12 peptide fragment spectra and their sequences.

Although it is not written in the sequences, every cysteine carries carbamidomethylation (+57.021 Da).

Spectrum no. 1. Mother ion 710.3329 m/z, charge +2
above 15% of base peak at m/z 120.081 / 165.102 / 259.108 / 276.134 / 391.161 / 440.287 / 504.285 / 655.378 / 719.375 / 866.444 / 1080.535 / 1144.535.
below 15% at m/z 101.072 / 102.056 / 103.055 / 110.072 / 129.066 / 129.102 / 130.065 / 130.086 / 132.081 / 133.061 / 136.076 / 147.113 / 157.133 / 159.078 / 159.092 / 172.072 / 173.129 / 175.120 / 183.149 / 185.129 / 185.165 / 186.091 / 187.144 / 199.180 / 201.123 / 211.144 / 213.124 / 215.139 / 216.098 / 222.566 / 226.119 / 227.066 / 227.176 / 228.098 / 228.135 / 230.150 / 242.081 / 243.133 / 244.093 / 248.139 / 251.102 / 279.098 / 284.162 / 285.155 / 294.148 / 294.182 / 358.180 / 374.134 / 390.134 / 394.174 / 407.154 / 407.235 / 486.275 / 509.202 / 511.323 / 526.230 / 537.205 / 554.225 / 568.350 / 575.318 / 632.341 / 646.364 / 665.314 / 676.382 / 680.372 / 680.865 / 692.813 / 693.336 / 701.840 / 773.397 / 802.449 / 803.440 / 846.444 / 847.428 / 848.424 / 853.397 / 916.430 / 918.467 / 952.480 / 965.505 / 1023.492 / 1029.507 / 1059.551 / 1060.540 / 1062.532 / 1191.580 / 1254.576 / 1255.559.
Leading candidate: FQDYFSGAPLM[Oxidation]K
Confidence: 99%
Neutral mass: 1418.651 Da
Peak labels:
* 101.072 = immonium Q
* 120.081 = immonium F
* 129.066 = internal-GA
* 129.102 = y1-18
* 130.086 = y1-17
* 136.076 = immonium Y
* 147.113 = y1
* 183.149 = internal-PL-28
* 211.144 = internal-PL
* 216.098 = internal-SGA
* 226.119 = internal-GAP
* 230.150 = y2-64
* 244.093 = internal-QD
* 248.139 = a2
* 251.102 = internal-DY-28
* 259.108 = b2-17
* 276.134 = b2
* 279.098 = internal-DY
* 294.148 = y2
* 358.180 = internal-PLM[Oxidation]
* 374.134 = b3-17
* 391.161 = b3
* 407.154 = internal-QDY
* 407.235 = y3
* 440.287 = y4-64
* 486.275 = y4-18
* 504.285 = y4
* 511.323 = y5-64
* 526.230 = a4
* 554.225 = b4
* 575.318 = y5
* 632.341 = y6
* 655.378 = y7-64
* 719.375 = y7
* 802.449 = y8-64
* 866.444 = y8
* 965.505 = y9-64
* 1029.507 = y9
* 1080.535 = y10-64
* 1144.535 = y10
* 1254.576 = y11-18

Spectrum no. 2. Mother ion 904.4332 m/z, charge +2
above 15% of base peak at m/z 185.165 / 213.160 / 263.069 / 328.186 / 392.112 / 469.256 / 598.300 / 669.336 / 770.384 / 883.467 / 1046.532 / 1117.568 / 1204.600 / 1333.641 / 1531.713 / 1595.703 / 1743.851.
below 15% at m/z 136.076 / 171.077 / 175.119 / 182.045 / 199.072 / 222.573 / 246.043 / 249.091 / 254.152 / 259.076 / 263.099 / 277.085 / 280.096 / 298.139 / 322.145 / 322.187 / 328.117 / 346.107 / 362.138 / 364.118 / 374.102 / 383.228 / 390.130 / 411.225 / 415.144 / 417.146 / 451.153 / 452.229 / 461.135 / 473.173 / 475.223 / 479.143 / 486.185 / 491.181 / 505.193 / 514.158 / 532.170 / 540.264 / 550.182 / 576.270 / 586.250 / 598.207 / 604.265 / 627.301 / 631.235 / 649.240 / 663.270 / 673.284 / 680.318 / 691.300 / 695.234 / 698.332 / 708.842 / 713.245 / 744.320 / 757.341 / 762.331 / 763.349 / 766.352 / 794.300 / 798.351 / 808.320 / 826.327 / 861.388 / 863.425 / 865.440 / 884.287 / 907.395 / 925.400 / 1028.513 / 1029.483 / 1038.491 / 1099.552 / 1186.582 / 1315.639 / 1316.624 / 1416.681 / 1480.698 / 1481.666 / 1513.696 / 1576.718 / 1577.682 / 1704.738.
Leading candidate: LVDM[Oxidation]ESAYLTAEFFR
Confidence: 99%
Neutral mass: 1806.852 Da
Peak labels:
* 136.076 = immonium Y
* 175.119 = y1
* 185.165 = a2
* 213.160 = b2
* 249.091 = internal-M[Oxidation]E-28
* 259.076 = internal-M[Oxidation]E-18
* 263.069 = internal-DM[Oxidation]
* 277.085 = internal-M[Oxidation]E
* 322.187 = y2
* 328.186 = b3
* 346.107 = internal-M[Oxidation]ES-18
* 362.138 = internal-VDM[Oxidation]
* 364.118 = internal-M[Oxidation]ES
* 374.102 = internal-DM[Oxidation]E-18
* 392.112 = internal-DM[Oxidation]E
* 411.225 = b4-64
* 452.229 = y3-17
* 469.256 = y3
* 475.223 = b4
* 479.143 = internal-DM[Oxidation]ES
* 491.181 = internal-VDM[Oxidation]E
* 540.264 = b5-64
* 576.270 = a5
* 586.250 = b5-18
* 598.300 = y4
* 604.265 = b5
* 627.301 = b6-64
* 669.336 = y5
* 673.284 = b6-18
* 691.300 = b6
* 698.332 = b7-64
* 744.320 = b7-18
* 762.331 = b7
* 766.352 = y13-64^2
* 770.384 = y6
* 798.351 = y13^2
* 883.467 = y7
* 907.395 = b8-18
* 925.400 = b8
* 1028.513 = y8-18
* 1038.491 = b9
* 1046.532 = y8
* 1099.552 = y9-18
* 1117.568 = y9
* 1186.582 = y10-18
* 1204.600 = y10
* 1315.639 = y11-18
* 1316.624 = y11-17
* 1333.641 = y11
* 1416.681 = y12-64
* 1531.713 = y13-64
* 1577.682 = y13-18
* 1595.703 = y13

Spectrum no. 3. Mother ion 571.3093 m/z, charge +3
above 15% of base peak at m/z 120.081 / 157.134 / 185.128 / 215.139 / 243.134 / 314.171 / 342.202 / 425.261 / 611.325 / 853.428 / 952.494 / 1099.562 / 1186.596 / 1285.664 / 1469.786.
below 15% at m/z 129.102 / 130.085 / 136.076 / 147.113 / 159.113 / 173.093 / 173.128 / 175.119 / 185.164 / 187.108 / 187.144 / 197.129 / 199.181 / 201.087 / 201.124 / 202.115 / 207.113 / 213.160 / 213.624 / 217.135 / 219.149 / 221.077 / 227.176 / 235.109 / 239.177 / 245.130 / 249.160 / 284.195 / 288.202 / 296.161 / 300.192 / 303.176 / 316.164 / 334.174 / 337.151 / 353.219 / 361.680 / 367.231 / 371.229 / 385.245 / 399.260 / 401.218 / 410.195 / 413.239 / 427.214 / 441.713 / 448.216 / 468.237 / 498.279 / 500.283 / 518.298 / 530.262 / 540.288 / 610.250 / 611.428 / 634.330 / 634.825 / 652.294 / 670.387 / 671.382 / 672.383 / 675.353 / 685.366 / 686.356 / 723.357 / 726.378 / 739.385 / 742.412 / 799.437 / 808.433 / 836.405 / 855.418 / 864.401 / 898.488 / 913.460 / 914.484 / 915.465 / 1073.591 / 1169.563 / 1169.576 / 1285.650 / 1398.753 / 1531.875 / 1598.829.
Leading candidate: LEALVSFVNQADHLR
Confidence: 99%
Neutral mass: 1710.906 Da
Peak labels:
* 120.081 = immonium F
* 157.134 = internal-AL-28
* 159.113 = internal-VS-28
* 173.093 = internal-EA-28
* 175.119 = y1
* 185.128 = internal-AL
* 185.164 = internal-LV-28
* 187.108 = internal-VS
* 201.087 = internal-EA
* 207.113 = internal-SF-28
* 213.160 = internal-LV
* 215.139 = a2
* 235.109 = internal-SF
* 243.134 = b2
* 284.195 = internal-ALV
* 288.202 = y2
* 296.161 = b3-18
* 300.192 = internal-LVS
* 314.171 = b3
* 316.164 = internal-VSF-18
* 334.174 = internal-VSF
* 361.680 = y6-17^2
* 371.229 = internal-ALVS
* 413.239 = internal-EALV
* 425.261 = y3
* 427.214 = y7^2
* 448.216 = internal-SFVN
* 468.237 = y8-17^2
* 540.288 = y4
* 611.325 = y5
* 634.330 = y11-18^2
* 634.825 = y11-17^2
* 739.385 = y6
* 742.412 = b7-18
* 836.405 = y7-17
* 853.428 = y7
* 952.494 = y8
* 1099.562 = y9
* 1169.576 = y10-17
* 1186.596 = y10
* 1285.664 = y11
* 1398.753 = y12
* 1469.786 = y13
* 1598.829 = y14

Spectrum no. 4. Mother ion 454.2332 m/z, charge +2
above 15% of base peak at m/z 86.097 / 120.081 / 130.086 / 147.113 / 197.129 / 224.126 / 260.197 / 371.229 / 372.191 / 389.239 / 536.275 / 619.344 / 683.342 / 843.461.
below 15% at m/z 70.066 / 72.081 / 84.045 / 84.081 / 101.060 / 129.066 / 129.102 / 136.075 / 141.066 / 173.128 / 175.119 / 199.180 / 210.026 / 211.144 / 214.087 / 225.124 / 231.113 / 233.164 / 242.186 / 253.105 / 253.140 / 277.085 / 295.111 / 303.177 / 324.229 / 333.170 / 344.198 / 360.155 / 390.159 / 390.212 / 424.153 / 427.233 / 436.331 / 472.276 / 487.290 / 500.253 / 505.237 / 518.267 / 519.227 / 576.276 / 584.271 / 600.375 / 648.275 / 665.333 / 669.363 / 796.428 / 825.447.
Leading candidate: [Gln->pyro-Glu]-QLFM[Oxidation]ELK
Confidence: 99%
Neutral mass: 906.452 Da
Peak labels:
* 84.045 = a1
* 84.081 = immonium K-17
* 86.097 = immonium L/I
* 120.081 = immonium F
* 129.102 = y1-18
* 130.086 = y1-17
* 147.113 = y1
* 197.129 = a2
* 225.124 = b2
* 242.186 = y2-18
* 260.197 = y2
* 277.085 = internal-M[Oxidation]E
* 295.111 = internal-FM[Oxidation]
* 333.170 = y5-18^2
* 344.198 = a3
* 371.229 = y3-18
* 372.191 = b3
* 389.239 = y3
* 424.153 = internal-FM[Oxidation]E
* 472.276 = y4-64
* 518.267 = y4-18
* 519.227 = b4
* 536.275 = y4
* 584.271 = b5-64
* 619.344 = y5-64
* 648.275 = b5
* 665.333 = y5-18
* 683.342 = y5
* 796.428 = y6

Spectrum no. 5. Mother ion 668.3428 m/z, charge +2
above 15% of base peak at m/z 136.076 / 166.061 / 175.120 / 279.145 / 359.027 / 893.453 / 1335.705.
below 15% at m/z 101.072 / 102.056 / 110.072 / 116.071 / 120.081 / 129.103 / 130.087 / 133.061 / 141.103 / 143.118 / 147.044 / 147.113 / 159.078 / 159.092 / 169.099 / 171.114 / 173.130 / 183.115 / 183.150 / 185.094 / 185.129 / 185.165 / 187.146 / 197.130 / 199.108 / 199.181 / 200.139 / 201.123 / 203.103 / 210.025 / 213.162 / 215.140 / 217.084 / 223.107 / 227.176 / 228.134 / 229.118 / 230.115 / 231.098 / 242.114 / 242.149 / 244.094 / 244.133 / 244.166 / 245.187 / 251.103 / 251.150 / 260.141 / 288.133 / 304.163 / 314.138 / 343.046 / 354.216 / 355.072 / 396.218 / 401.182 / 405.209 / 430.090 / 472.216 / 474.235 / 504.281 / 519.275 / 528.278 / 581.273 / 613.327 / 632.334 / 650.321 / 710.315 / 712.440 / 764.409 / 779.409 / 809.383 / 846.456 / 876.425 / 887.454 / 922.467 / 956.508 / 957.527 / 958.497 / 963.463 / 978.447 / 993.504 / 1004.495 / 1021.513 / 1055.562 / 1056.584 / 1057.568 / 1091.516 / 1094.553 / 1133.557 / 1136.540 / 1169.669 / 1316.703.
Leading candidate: AGLTALVEYNER
Confidence: 90%
Neutral mass: 1334.671 Da
Peak labels:
* 101.072 = a2
* 102.056 = immonium E
* 136.076 = immonium Y
* 175.120 = y1
* 242.149 = b3
* 304.163 = y2
* 401.182 = y3-17
* 581.273 = y4
* 710.315 = y5
* 809.383 = y6
* 922.467 = y7
* 993.504 = y8
* 1094.553 = y9
* 1335.705 = p

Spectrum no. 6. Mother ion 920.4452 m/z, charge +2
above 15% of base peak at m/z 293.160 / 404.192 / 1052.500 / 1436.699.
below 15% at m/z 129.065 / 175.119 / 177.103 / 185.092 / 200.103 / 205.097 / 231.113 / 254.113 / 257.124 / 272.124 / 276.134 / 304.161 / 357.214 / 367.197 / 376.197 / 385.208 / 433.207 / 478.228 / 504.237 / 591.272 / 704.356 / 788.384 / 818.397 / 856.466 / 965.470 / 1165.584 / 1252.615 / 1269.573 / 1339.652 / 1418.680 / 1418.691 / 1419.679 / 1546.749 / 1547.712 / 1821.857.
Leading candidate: FGAQPSSISFNISAEER
Confidence: 99%
Neutral mass: 1838.876 Da
Peak labels:
* 129.065 = internal-GA
* 175.119 = y1
* 177.103 = a2
* 185.092 = internal-PS
* 200.103 = internal-AQ
* 205.097 = b2
* 254.113 = internal-PSS-18
* 257.124 = internal-GAQ
* 272.124 = internal-PSS
* 276.134 = b3
* 304.161 = y2
* 376.197 = a4
* 385.208 = internal-PSSI
* 404.192 = b4
* 433.207 = y3
* 504.237 = y4
* 591.272 = y5
* 704.356 = y6
* 818.397 = y7
* 965.470 = y8
* 1052.500 = y9
* 1165.584 = y10
* 1252.615 = y11
* 1339.652 = y12
* 1418.691 = y13-18
* 1419.679 = y13-17
* 1436.699 = y13
* 1546.749 = y14-18

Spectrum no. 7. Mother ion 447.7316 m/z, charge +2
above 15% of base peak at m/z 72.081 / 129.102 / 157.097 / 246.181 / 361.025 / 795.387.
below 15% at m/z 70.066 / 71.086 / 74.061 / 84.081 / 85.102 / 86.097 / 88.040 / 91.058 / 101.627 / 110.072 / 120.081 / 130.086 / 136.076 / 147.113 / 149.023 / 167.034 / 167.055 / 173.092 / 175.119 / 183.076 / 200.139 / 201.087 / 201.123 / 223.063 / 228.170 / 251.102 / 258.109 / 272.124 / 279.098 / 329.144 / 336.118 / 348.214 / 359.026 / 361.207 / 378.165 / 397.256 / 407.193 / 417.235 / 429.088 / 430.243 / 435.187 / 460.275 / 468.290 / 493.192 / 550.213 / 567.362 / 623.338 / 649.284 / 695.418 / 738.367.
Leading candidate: VGDYVDVK
Confidence: 99%
Neutral mass: 893.449 Da
Peak labels:
* 72.081 = immonium V
* 84.081 = immonium K-17
* 88.040 = immonium D
* 129.102 = a2
* 130.086 = y1-17
* 136.076 = immonium Y
* 147.113 = y1
* 157.097 = b2
* 228.170 = y2-18
* 246.181 = y2
* 251.102 = internal-DY-28
* 272.124 = b3
* 279.098 = internal-DY
* 336.118 = internal-GDY
* 361.207 = y3
* 378.165 = internal-DYV
* 407.193 = a4
* 435.187 = b4
* 460.275 = y4
* 493.192 = internal-DYVD
* 623.338 = y5
* 649.284 = b6
* 738.367 = y6
* 795.387 = y7

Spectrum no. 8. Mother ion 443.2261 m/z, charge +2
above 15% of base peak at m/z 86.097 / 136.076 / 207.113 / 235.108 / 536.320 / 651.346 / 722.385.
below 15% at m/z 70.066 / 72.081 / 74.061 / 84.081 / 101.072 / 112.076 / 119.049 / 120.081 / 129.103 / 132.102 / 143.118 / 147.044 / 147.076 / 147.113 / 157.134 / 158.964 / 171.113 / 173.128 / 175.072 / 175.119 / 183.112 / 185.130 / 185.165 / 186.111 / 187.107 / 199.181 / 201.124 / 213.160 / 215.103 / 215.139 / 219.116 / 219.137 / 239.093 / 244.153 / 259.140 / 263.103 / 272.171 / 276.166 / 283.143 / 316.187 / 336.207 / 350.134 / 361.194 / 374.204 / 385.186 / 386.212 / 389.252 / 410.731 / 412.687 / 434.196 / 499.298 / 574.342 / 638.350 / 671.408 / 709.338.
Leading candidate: YADFLTR
Confidence: 99%
Neutral mass: 884.438 Da
Peak labels:
* 74.061 = immonium T
* 86.097 = immonium L/I
* 120.081 = immonium F
* 136.076 = immonium Y
* 175.119 = y1
* 207.113 = a2
* 215.139 = internal-LT
* 235.108 = b2
* 259.140 = y2-17
* 263.103 = internal-DF
* 276.166 = y2
* 350.134 = b3
* 389.252 = y3
* 536.320 = y4
* 651.346 = y5
* 722.385 = y6

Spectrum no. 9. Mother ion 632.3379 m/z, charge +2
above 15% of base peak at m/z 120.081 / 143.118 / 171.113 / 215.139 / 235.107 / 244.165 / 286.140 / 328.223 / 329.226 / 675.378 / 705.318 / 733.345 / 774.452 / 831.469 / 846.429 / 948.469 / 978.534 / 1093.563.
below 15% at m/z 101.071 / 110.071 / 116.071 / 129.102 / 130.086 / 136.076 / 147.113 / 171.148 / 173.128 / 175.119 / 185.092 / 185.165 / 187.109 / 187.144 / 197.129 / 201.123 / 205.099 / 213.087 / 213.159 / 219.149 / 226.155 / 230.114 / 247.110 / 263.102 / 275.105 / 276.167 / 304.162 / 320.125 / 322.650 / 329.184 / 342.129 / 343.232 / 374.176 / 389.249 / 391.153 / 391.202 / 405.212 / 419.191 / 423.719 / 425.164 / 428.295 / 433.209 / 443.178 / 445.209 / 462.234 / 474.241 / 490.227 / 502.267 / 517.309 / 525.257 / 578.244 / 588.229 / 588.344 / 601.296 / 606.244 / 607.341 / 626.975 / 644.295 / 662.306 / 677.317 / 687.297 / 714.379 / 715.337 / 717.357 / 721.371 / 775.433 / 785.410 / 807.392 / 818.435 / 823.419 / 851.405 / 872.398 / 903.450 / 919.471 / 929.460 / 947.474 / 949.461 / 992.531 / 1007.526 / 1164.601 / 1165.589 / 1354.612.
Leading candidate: VADFGVSAQLTR
Confidence: 99%
Neutral mass: 1262.661 Da
Peak labels:
* 101.071 = immonium Q
* 120.081 = immonium F
* 143.118 = a2
* 171.113 = b2
* 175.119 = y1
* 187.109 = internal-VS
* 187.144 = internal-LT-28
* 197.129 = internal-LT-18
* 205.099 = internal-FG
* 215.139 = internal-LT
* 235.107 = internal-DF-28
* 263.102 = internal-DF
* 276.167 = y2
* 286.140 = b3
* 320.125 = internal-DFG
* 329.184 = y6-18^2
* 389.249 = y3
* 405.212 = a4
* 419.191 = internal-DFGV
* 433.209 = b4
* 462.234 = a5
* 490.227 = b5
* 517.309 = y4
* 588.344 = y5
* 675.378 = y6
* 774.452 = y7
* 831.469 = y8
* 978.534 = y9
* 1093.563 = y10
* 1164.601 = y11

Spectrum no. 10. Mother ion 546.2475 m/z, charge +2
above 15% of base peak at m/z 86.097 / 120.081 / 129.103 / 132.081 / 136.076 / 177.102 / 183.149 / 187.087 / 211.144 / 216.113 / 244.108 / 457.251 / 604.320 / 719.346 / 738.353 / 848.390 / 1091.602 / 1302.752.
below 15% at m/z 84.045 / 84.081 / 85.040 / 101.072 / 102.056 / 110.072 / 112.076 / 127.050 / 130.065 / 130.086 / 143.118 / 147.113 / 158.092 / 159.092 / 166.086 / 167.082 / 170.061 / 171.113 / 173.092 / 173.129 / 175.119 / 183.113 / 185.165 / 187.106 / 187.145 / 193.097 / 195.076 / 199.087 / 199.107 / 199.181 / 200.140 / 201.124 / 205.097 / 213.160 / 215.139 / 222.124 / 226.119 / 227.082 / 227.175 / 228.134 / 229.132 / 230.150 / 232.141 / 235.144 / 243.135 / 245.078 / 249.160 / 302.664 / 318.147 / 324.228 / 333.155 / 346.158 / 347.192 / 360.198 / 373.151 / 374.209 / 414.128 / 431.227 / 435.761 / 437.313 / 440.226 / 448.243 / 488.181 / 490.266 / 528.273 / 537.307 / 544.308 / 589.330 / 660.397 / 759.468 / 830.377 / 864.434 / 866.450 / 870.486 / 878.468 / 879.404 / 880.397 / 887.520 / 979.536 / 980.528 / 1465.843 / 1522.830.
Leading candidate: GWEDFPQGR
Confidence: 99%
Neutral mass: 1090.480 Da
Peak labels:
* 84.045 = immonium E-18
* 101.072 = immonium Q
* 102.056 = immonium E
* 120.081 = immonium F
* 158.092 = y1-17
* 159.092 = immonium W
* 175.119 = y1
* 216.113 = a2
* 226.119 = internal-PQ
* 229.132 = y4^2
* 232.141 = y2
* 244.108 = b2
* 245.078 = internal-ED
* 302.664 = y5^2
* 360.198 = y3
* 373.151 = b3
* 440.226 = y4-17
* 457.251 = y4
* 488.181 = b4
* 604.320 = y5
* 719.346 = y6
* 830.377 = y7-18
* 848.390 = y7

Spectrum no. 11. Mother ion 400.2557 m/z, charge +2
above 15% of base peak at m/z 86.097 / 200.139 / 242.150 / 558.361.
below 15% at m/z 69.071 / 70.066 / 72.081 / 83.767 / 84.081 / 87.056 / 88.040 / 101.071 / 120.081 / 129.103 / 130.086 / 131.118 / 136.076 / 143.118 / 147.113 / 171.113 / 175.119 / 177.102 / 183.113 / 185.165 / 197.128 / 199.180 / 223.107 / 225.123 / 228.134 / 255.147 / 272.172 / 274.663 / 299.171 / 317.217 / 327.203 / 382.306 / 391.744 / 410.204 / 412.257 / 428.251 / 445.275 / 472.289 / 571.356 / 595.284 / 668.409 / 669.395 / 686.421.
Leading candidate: IQIQGIK
Confidence: 99%
Neutral mass: 798.497 Da
Peak labels:
* 84.081 = immonium K-17
* 86.097 = immonium L/I
* 101.071 = immonium Q
* 129.103 = y1-18
* 130.086 = y1-17
* 143.118 = internal-GI-28
* 147.113 = y1
* 171.113 = internal-GI
* 225.123 = b2-17
* 242.150 = b2
* 299.171 = internal-IQG
* 317.217 = y3
* 391.744 = p-17^2
* 412.257 = internal-IQGI
* 428.251 = y4-17
* 445.275 = y4
* 558.361 = y5
* 669.395 = y6-17
* 686.421 = y6

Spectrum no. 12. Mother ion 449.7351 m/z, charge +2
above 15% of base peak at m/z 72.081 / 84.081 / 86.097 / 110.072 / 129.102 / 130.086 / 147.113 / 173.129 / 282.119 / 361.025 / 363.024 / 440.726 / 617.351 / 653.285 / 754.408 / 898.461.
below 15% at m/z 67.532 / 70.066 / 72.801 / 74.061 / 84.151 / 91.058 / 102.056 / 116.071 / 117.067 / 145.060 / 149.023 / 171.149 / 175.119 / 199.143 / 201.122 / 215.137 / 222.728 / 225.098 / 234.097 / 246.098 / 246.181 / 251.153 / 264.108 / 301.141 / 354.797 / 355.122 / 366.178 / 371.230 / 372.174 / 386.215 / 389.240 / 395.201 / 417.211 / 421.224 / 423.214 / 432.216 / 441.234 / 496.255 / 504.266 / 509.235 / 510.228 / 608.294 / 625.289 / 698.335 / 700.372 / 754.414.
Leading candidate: GSHLEEVK
Confidence: 98%
Neutral mass: 897.456 Da
Peak labels:
* 72.081 = immonium V
* 84.081 = immonium K-17
* 86.097 = immonium L/I
* 102.056 = immonium E
* 110.072 = immonium H
* 117.067 = a2
* 129.102 = y1-18
* 130.086 = y1-17
* 145.060 = b2
* 147.113 = y1
* 225.098 = internal-SH
* 246.181 = y2
* 264.108 = b3-18
* 282.119 = b3
* 372.174 = internal-LEE
* 395.201 = b4
* 421.224 = y7^2
* 440.726 = p-18^2
* 504.266 = y4
* 509.235 = internal-HLEE
* 617.351 = y5
* 625.289 = a6
* 653.285 = b6
* 754.408 = y6
* 898.461 = p

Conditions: Origin (species): Arabidopsis thaliana. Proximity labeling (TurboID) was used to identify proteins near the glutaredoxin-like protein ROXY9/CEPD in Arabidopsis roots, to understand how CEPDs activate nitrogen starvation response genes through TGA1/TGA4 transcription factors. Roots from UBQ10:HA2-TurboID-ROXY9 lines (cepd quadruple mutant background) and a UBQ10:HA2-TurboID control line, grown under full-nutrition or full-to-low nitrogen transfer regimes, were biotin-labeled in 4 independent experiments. Digestion: trypsin. Spectrometer: Q Exactive HF. Fragment peaks have been charge-reduced to 1+ wherever their charge could be determined.